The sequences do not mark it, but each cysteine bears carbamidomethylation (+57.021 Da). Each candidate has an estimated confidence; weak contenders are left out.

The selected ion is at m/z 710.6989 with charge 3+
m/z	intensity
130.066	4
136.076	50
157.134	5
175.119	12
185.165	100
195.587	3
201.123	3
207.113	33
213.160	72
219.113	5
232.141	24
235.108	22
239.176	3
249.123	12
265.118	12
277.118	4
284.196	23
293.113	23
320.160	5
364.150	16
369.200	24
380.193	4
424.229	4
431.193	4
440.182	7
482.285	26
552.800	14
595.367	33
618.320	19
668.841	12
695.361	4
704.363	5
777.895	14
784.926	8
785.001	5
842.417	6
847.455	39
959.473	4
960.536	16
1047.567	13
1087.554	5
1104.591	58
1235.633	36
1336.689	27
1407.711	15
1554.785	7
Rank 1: VLAYEFATMGSLHDILHGR
Probability: 99%
Competing matches: -
PTMs: none
Chemical formula: C96H148N26O27S
Calculated mass: 2129.0728 Da
Precursor error: +1.0 ppm
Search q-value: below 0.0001
From protein: Serine/threonine-protein kinase PBS1 (KK1_008126, A0A151U808)
Location: 24-42
Neutral mass: 2129.075 Da
Order taken from the database: V1-L2, H13-D14
Peak annotations:
130.066	4	unknown
136.076	50	imm. Y
157.134	5	unknown
175.119	12	y1
185.165	100	a2
195.587	3	unknown
201.123	3	internal SL
207.113	33	internal AY-CO
213.160	72	b2
219.113	5	internal FA
232.141	24	y2
235.108	22	internal AY
239.176	3	unknown
249.123	12	internal EF-CO
265.118	12	internal YE-CO
277.118	4	internal EF
284.196	23	b3
293.113	23	internal YE
320.160	5	internal FAT
364.150	16	internal AYE
369.200	24	y3
380.193	4	unknown
424.229	4	y7(2+)
431.193	4	unknown
440.182	7	internal YEF
482.285	26	y4
552.800	14	y10(2+)
595.367	33	y5
618.320	19	y11(2+)
668.841	12	y12(2+)
695.361	4	y13-H2O(2+)
704.363	5	y13(2+)
777.895	14	y14(2+)
784.926	8	unknown
785.001	5	unknown
842.417	6	y15(2+)
847.455	39	y7
959.473	4	y17(2+)
960.536	16	y8
1047.567	13	y9
1087.554	5	y10-NH3
1104.591	58	y10
1235.633	36	y11
1336.689	27	y12
1407.711	15	y13
1554.785	7	y14

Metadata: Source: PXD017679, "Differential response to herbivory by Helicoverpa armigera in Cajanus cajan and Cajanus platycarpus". The sample originates from Cajanus cajan. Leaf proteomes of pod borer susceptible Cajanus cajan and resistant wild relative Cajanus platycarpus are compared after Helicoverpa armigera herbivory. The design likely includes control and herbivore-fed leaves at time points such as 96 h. Proteins were subjected to digestion with trypsin. The instrument used was Q Exactive HF.